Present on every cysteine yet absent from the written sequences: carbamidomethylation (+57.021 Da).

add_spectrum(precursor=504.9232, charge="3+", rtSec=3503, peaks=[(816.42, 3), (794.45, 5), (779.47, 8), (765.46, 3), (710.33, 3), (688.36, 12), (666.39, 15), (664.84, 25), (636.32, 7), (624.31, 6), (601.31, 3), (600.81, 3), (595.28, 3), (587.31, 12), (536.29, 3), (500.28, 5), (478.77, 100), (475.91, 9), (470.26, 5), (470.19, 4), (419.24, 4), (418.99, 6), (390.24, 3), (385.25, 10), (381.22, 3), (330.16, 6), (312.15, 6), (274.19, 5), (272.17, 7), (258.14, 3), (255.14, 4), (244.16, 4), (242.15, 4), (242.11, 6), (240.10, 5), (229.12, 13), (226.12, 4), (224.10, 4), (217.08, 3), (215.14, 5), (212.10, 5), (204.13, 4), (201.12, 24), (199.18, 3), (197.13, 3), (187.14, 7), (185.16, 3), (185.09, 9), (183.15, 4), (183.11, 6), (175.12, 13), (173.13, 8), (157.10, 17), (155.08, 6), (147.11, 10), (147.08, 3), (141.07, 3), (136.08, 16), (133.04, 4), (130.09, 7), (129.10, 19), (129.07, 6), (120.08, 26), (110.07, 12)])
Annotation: 175.12: y1 +R, 419.24: y3 +PF, 478.77: y8(2+), 536.29: y9(2+) +D, 600.81: y10(2+) +E, 636.32: y11(2+) +A, 664.84: y12(2+) +G, 475.91: y13(3+) +P, 185.09: b2 +SP, 242.11: b3 +G, 470.26: y8-NH3(2+), 224.10: b3-H2O, 157.10: a2, 226.12: int PGA, 470.19: int PGAED, 120.08: immonium F, 601.31: y10(2+) isotope
Assignment: SPGAEDPGNLRPFR (prob. 98%)
Molecular formula: C65H101N21O21 | Calculated monoisotopic mass: 1511.7481 Da | Explained intensity: 43% | Bond coverage: 8 of 13 | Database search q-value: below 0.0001 | From protein: Ensconsin (map7b, A0A671WA85) | Protein positions: 494-507 | Species: Sparus aurata | Neutral mass: 1511.748 Da | Order taken from the database: P7-R11, P12-F13

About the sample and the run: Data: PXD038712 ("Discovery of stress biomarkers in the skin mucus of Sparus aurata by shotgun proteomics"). In terms of species, the sample is from Sparus aurata. Protease for the digest: trypsin. Instrument of acquisition: Q Exactive.